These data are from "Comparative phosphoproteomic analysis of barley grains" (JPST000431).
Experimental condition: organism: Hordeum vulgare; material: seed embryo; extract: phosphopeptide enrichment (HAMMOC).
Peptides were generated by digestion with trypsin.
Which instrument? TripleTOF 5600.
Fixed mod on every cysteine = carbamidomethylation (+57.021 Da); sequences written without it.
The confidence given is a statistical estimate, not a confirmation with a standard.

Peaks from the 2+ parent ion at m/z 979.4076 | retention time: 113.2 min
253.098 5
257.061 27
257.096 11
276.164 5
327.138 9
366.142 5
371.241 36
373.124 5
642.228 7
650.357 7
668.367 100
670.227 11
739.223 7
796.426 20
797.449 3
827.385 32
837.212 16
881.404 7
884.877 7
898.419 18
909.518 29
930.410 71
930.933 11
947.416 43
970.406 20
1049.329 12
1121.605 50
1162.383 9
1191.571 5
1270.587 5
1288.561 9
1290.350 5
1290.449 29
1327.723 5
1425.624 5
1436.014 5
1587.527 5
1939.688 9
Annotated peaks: 668.367 y6, 930.410 precursor-H3PO4++, 1121.605 y10, 947.416 precursor-CH4SO++, 371.241 y3, 827.385 y16++, 909.518 y8, 1290.449 b12, 970.406 precursor-H2O++, 796.426 y7, 837.212 b8, 670.227 b7, 1162.383 b11, 642.228 a7, 650.357 y6-H2O, 884.877 y17++, 1270.587 y11-H2O
Candidate peptides: {"(+42.01)-M(+15.99)DGGGGHS(+79.97)PDLQPAEPVR": 0.90}
Monoisotopic mass: 1956.8037 Da
Matched intensity: 74%
Bonds covered: 8 of 17
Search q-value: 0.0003
Residues whose order the peaks leave open: G3-H7, P9-D10, P13-E15, P16-R18